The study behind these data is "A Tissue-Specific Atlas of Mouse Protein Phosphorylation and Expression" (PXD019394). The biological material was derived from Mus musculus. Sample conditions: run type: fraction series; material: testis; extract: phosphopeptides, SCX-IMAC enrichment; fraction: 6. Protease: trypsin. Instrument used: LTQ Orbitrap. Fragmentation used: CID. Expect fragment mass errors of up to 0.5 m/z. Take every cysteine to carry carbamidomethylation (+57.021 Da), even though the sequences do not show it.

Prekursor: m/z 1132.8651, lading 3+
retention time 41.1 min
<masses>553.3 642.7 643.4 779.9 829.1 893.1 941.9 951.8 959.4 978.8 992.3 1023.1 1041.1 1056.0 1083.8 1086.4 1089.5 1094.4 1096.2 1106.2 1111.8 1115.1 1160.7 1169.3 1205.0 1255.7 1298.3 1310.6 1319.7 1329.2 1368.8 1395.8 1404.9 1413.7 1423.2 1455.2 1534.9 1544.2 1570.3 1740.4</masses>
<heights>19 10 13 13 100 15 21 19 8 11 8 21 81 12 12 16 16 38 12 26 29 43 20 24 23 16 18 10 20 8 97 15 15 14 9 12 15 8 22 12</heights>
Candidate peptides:
1. EQAGQM[+15.9949]PETAAGEPTPEPPRTSS[+79.9663]PTSLPPLAR, probability 0.60
2. EQAGQM[+15.9949]PETAAGEPTPEPPRTS[+79.9663]SPTSLPPLAR, probability 0.15
3. EQAGQM[+15.9949]PETAAGEPTPEPPRT[+79.9663]SSPTSLPPLAR, probability 0.05
Positional isomers that this scan does not fully resolve.
Protein's organism: Mus musculus
Neutral mass: 3395.573 Da
Explained peaks for the leading candidate: y5 553.3 | b6-H2O 643.4 | y15^2+ 829.1 | y17-H3PO4^2+ 893.1 | y17^2+ 941.9 | y9 951.8 | y19-H3PO4^2+ or y18^2+ 992.3 | y19^2+ 1041.1 | y22-H2O^2+ 1160.7 | y23^2+ 1205.0 | y24^2+ 1255.7 | y26^2+ 1368.8 | b14 1413.7 | y29^2+ 1534.9 | y30^2+ 1570.3